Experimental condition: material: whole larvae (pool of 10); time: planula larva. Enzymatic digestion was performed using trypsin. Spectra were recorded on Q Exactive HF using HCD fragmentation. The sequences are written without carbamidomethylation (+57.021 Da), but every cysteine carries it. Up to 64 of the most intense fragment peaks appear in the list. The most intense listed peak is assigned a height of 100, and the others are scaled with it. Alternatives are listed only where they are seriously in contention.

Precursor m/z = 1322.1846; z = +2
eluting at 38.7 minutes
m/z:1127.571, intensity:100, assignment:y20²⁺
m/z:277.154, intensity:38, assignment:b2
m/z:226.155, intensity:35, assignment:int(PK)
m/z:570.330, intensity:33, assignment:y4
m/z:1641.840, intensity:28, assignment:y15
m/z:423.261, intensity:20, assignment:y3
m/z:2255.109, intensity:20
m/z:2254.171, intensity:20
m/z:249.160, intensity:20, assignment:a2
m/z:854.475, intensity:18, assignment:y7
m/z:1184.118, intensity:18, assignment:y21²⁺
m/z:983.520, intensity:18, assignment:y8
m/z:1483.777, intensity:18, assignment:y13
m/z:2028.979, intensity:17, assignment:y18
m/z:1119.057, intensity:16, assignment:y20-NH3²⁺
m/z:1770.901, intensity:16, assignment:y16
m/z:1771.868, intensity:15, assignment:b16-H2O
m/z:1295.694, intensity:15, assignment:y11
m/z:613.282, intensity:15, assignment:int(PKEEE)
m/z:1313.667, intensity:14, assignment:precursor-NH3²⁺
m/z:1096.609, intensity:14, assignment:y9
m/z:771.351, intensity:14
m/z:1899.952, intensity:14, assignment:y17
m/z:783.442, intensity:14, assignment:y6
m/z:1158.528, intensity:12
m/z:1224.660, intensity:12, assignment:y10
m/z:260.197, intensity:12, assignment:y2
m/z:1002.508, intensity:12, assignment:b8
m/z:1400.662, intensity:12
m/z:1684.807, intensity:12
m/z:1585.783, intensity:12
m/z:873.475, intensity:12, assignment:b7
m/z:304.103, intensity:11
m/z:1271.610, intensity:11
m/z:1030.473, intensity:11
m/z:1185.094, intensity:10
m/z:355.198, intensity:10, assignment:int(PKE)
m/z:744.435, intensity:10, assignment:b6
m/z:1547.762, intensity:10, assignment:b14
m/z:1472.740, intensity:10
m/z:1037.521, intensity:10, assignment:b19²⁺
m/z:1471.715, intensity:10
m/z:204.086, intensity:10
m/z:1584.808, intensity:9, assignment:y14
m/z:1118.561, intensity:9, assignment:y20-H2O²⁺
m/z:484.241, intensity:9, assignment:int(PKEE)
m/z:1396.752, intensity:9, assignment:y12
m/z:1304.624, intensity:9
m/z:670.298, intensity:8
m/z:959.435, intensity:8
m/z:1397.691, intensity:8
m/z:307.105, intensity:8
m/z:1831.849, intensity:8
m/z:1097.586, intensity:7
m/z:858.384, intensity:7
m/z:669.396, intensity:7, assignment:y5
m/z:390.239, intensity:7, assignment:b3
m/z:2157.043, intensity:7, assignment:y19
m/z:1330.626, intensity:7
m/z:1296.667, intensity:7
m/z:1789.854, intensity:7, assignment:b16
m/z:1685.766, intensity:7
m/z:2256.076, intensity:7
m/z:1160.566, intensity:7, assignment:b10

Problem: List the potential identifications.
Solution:
  YLLPKEEEGTSTAQLEANVFYLK, confident

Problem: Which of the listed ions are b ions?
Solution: b2, b3, b6, b7, b8, b10, b14, b16 and b19.

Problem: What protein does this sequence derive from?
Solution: 14-3-3 domain-containing protein (pdam_00009842, A0A3M6TLH9, Pocillopora damicornis), residues 367 to 389; it is shared, with other genes numbering 1.

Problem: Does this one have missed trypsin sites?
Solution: No cut occurred after K5, so the count is 1.